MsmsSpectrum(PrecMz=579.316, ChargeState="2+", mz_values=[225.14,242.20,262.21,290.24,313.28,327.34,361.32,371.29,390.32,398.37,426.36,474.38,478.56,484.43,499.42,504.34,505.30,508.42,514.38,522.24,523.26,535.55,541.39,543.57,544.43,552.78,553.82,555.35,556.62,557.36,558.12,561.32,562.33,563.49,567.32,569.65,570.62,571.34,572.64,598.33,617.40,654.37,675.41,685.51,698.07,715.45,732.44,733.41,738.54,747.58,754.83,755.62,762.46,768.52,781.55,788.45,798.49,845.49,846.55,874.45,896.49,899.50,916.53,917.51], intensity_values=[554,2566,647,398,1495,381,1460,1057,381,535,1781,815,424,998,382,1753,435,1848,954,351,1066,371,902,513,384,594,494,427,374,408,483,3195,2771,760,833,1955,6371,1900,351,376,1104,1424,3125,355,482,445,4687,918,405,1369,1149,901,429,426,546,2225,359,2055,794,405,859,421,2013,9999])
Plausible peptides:
- AAVAIDLNQSR (0.99)
Mods: none
Calculated mass: 1156.6200 Da
Share of listed intensity explained: 43%
Bond coverage: 8 of 10
Measured neutral mass: 1156.617 Da
Order taken from the database: S10-R11
Fragment annotation: 242.20 b3 | 262.21 y2 | 313.28 b4 | 390.32 y3 | 398.37 a5 | 426.36 b5 | 504.34 y4 | 505.30 y4 13C | 508.42 y9++ | 523.26 b6-H2O | 541.39 b6 | 570.62 prec-H2O++ | 617.40 y5 | 654.37 b7 | 715.45 y6-NH3 | 732.44 y6 | 733.41 y6 13C | 768.52 b8 | 845.49 y7 | 846.55 y7 13C | 896.49 b9 | 899.50 y8-NH3 | 916.53 y8

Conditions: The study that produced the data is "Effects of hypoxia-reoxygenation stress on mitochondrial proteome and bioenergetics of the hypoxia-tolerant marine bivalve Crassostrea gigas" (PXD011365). Biological source: Magallana gigas. Experimental condition: material: gill mitochondria; extract: phosphoprotein-enriched mitochondrial proteins. The proteins had been digested by trypsin. The fragment scans are low resolution (about ±0.5 m/z).